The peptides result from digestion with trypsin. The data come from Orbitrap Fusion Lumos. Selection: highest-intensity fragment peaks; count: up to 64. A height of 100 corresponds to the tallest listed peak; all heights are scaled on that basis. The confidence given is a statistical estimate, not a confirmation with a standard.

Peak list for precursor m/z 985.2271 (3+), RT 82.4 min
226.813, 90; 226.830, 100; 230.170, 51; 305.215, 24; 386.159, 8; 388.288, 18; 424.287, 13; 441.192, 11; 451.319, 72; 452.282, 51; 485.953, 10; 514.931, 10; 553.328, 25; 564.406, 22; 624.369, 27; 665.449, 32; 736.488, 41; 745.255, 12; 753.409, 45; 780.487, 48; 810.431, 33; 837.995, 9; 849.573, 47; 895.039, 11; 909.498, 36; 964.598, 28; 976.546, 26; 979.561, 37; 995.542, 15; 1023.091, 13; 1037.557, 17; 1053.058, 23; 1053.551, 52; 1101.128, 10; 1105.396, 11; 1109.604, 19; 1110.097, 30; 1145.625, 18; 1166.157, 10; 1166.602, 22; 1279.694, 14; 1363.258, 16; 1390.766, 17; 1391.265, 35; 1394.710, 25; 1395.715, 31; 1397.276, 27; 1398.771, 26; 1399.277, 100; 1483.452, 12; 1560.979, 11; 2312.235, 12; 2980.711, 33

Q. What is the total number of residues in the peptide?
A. The peptide is 18 residues long.

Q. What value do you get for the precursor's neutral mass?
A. 2952.659 Da, from (m/z − 1.00728) × 3.

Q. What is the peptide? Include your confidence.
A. (tmtpro)-FTAEGVQEIDYK(tmtpro)DIATLK(tmtpro) [0.99]

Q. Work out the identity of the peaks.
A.
305.22: whole tag
424.29: a1
451.32: y1
452.28: b1
553.33: b2
564.41: y2
624.37: b3
665.45: y3
736.49: y4
753.41: b4
780.49: y8 2+
810.43: b5
838.00: y9 2+
849.57: y5
909.50: b6
964.60: y6
979.56: parent-NH3 3+
995.54: b12 2+
1023.09: y12 2+
1037.56: b7
1053.06: b13 2+
1053.55: b13 2+ isotope
1101.13: y14 2+
1109.60: b14 2+
1110.10: b14 2+ isotope
1166.60: b8
1279.69: b9
1394.71: b10
1395.72: b10 isotope

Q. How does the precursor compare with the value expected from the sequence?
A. Error -1.2 ppm vs. calculated m/z 985.2283.

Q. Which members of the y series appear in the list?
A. y1, y2, y3, y4, y5, y6, y8, y9, y12 and y14.